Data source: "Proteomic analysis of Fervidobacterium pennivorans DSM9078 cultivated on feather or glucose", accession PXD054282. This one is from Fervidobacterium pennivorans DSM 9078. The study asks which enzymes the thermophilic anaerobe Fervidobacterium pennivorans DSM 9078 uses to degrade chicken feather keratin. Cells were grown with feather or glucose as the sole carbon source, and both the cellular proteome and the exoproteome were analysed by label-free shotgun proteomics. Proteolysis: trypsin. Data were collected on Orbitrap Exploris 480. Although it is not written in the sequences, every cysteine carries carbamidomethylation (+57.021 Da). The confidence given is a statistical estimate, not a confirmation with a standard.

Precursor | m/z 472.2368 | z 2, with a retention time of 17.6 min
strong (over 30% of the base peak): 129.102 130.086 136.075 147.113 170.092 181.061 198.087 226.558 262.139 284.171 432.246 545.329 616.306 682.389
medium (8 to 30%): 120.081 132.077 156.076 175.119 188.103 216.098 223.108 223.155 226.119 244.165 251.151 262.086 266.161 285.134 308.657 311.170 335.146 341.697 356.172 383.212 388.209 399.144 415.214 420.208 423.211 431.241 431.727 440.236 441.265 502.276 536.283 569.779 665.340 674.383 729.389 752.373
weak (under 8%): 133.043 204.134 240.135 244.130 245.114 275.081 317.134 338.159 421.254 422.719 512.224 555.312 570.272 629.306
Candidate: NM[Oxidation]HIGIDK (very high)
Modified residues: oxidation on M2
Calculated monoisotopic mass: 942.4593 Da
Mass error: -0.3 ppm
Backbone bonds with an ion: 6 of 7
Source protein: 3-oxoacyl-[acyl-carrier-protein] synthase 2 (Ferpe_0891, H9UBW0)
Protein positions: 29-36
Neutral mass: 942.459 Da
Stretches of unproven order: G5-I6
Peak annotations:
- 129.102: y1-H2O
- 130.086: y1-NH3
- 147.113: y1
- 198.087: b2-CH4SO
- 244.130: y2-H2O
- 245.114: y2-NH3
- 262.086: b2
- 262.139: y2
- 335.146: b3-CH4SO
- 341.697: y6(2+)
- 399.144: b3
- 415.214: y7(2+)
- 421.254: internal HIGI
- 432.246: y4
- 440.236: precursor-CH4SO(2+)
- 512.224: b4
- 545.329: y5
- 682.389: y6
Probable co-eluting peptide: NCKEESYAFHK, 3+, precursor 471.55. Ions: b2 275.081, y2 284.171, y3 431.241, y4 502.276, y5 665.340, y6 752.373